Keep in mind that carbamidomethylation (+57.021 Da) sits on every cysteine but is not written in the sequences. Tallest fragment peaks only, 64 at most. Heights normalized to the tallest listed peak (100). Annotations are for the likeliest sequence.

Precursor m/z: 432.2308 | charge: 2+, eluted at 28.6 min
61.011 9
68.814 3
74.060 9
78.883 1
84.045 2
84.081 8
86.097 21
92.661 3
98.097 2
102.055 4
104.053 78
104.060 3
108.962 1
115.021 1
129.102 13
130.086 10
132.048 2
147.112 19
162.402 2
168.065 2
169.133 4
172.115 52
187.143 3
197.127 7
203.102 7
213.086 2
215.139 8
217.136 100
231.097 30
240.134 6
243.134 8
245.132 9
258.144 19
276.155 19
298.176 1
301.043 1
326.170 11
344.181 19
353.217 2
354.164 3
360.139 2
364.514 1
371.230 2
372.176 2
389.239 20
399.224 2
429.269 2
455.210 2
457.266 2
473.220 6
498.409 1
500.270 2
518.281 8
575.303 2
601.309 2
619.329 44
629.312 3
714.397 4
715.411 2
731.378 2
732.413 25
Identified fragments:
147.112 y1
276.155 y2
389.239 y3
518.281 y4
619.329 y5
732.413 y6
245.132 b2
129.102 y1-H2O
130.086 y1-NH3
258.144 y2-H2O
371.230 y3-H2O
500.270 y4-H2O
714.397 y6-H2O
217.136 a2
187.143 internal LT-CO
197.127 internal LT-H2O
203.102 internal TE-CO
213.086 internal TE-H2O
215.139 internal LT
231.097 internal TE
243.134 internal EL
326.170 internal LTE-H2O
344.181 internal LTE
354.164 internal ELE-H2O
372.176 internal ELE
457.266 internal LTEL
473.220 internal TELE
74.060 immonium T
84.045 immonium E-H2O
84.081 immonium K-NH3
86.097 immonium L/I
102.055 immonium E
104.053 immonium M
What it could be:
- MLTELEK	0.99
Theoretical neutral mass: 862.4470 Da
Share of listed intensity explained: 82%
Bond coverage: 6 of 6
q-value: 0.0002
Species: Homo sapiens
Observed mass: 862.447 Da
Residues whose order the peaks leave open: none

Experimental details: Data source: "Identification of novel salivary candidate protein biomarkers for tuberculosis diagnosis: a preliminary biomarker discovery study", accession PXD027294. This sample is of Homo sapiens origin. The sample: material: saliva. For digestion, trypsin was used. Recorded with HCD fragmentation (instrument: Q Exactive).